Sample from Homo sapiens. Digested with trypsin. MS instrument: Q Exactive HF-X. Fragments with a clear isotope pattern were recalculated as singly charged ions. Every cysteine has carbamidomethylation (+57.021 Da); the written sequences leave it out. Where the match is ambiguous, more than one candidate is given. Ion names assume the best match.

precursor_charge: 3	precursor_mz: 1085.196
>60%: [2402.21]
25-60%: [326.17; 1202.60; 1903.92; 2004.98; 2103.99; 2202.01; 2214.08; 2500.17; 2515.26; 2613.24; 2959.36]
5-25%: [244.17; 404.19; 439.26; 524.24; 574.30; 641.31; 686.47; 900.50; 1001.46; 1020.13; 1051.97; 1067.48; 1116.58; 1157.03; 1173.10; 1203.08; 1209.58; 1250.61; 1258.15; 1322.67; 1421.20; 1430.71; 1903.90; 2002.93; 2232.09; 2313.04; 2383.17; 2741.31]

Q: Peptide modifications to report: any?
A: Yes, as follows: phosphorylation on S21.

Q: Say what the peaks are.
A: y2+ = 244.17, y3+ = 404.19, y5+ = 574.30, y8+ = 900.50, y9+ = 1067.48, y12+ = 1430.71, y17++ = 1001.46, y18++ = 1051.97, y19+ = 2202.01, y22+ = 2500.17, y22++ = 1250.61, y23+ = 2613.24, y25++ = 1421.20, b6+ = 641.31, y17-H3PO4+ = 1903.92, y18-H3PO4+ = 2004.98, y20-H3PO4+ = 2232.09, y20-NH3+ = 2313.04, y20-NH3++ = 1157.03, y21-H3PO4++ = 1173.10, y22-H3PO4+ = 2402.21, y23-H3PO4+ = 2515.26, y23-H3PO4++ = 1258.15, y24-H3PO4++ = 1322.67, internal EPV = 326.17, internal PVEI = 439.26

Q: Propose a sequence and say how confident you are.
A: {"VSEPVEIGIQVTPDEDDHLLS[+79.9663]PTKGICPK": "98%"}